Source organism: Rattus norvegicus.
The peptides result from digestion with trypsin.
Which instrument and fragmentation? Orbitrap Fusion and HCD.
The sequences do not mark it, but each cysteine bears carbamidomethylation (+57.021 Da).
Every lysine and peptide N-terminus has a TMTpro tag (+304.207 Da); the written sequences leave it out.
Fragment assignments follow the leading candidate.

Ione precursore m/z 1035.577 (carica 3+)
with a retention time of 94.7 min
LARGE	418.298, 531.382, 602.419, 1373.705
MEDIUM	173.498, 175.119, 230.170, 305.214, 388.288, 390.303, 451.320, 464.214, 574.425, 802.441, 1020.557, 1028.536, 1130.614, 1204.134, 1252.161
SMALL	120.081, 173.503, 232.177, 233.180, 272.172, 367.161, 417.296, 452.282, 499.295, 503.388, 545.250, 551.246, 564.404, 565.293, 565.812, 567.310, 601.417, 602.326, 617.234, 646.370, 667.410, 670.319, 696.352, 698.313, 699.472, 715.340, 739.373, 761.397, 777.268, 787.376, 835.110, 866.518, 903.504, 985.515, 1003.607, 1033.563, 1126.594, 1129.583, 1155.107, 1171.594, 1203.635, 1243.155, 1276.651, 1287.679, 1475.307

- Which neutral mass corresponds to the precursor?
  Subtract 1.00728 from the m/z and multiply the result by 3: 3103.709 Da.

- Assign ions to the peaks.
    175.12 y1 +R
  602.33 y5
  802.44 y7 +SL
  1028.54 y9 +PE
  1129.58 y10 +T
  565.29 y10^2+
  1276.65 y11 +F
  1373.71 y12 +P
  903.50 y13^2+ +K
  1020.56 y15^2+ +SF
  1126.59 y17^2+ +PD
  1155.11 y18^2+ +G
  1203.64 y19^2+ +P
  1252.16 y20^2+ +P
  835.11 y20^3+
  1287.68 y21^2+ +A
  418.30 b1 +L
  531.38 b2 +L
  602.42 b3 +A
  699.47 b4 +P
  866.52 b11^2+
  1243.16 y20-H2O^2+
  390.30 a1
  503.39 a2
  574.43 a3
  367.16 internal PGPD
  464.21 internal PPGPD
  551.25 internal PPGPDS
  667.41 internal SFK
  120.08 imm F
  305.21 cleaved tag
  1204.13 y19^2+ isotope

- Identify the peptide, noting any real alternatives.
  LLAPPGPDSFKPFTPESLANIER
Confidence: 0.99